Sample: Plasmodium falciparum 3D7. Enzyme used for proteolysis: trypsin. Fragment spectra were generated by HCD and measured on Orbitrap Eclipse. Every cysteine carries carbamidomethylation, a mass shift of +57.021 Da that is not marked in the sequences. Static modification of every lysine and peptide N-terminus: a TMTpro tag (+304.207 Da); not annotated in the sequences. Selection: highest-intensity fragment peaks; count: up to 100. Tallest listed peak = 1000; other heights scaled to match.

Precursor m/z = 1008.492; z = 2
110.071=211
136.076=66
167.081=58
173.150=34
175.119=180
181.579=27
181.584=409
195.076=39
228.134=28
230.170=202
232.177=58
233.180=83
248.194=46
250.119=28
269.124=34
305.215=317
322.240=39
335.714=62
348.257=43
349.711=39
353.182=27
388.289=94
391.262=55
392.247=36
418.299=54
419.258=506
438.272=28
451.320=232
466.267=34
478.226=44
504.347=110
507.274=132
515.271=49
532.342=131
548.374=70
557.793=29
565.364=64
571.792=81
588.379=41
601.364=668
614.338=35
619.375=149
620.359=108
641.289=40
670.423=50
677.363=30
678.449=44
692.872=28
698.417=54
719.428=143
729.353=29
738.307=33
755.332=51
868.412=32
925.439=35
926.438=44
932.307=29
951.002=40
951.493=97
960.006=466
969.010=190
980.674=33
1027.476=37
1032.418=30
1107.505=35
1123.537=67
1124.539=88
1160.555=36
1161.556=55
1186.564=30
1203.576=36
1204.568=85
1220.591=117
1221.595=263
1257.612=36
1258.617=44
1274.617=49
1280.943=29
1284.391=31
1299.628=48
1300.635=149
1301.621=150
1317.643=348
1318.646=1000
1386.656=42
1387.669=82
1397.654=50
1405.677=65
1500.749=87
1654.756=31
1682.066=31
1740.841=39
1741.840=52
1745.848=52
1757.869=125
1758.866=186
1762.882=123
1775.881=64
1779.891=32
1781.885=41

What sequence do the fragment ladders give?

Taking the precursor at m/z 1008.492 with its charge of 2+, we get a neutral mass of 2014.969 Da.

y series (read from the C-terminus; start 19.018, water plus a proton):
y1 175.119: +156.101 = R
y 478.226: +303.107 = a stretch of undetermined residues
y 641.289: +163.063 = Y
y 755.332: +114.043 = N
y 868.412: +113.080 = L/I
y 925.439: +57.027 = G
y 1123.537: +198.098 = a gap that fits P + T (order open)
y 1220.591: +97.054 = P
y 1317.643: +97.052 = P
MH+ minus the last y ion: 698.33 = a stretch of undetermined residues

b ladder, starting at 1.007 for a proton, read from the N-terminus:
b1 419.258: +418.251 = N with the terminal +304.21
b2 532.342: +113.084 = L/I

From b 532.342, y 1317.643 and the neutral mass: 167.00 = S(+79.97)

Combined: NLS(+79.97)PP{198.098}GLNY{303.107}R. These steps give only the mass of each gap. I and L are not distinguished.

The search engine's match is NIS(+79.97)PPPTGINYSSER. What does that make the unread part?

- PT: calculated 198.100, observed 198.098
- SSE: calculated 303.107, observed 303.107
The whole peptide comes to 2014.969 Da, against 2014.969 measured.

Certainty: 99%
Fragment matches:
y1	175.119
y4	478.226
y5	641.289
y6	755.332
y7	868.412
y8	925.439
y10	1123.537
y11	1220.591
y12	1317.643
b1	419.258
b2	532.342
y6-NH3	738.307
y12-H2O	1299.628
y13-H3PO4	1386.656
b3-H3PO4	601.364
b4-H3PO4	698.417
a1	391.262
a2	504.347
internal PPTG	353.182
internal PPTGI	466.267
Y immonium	136.076
intact tag	305.215
y10 isotope	1124.539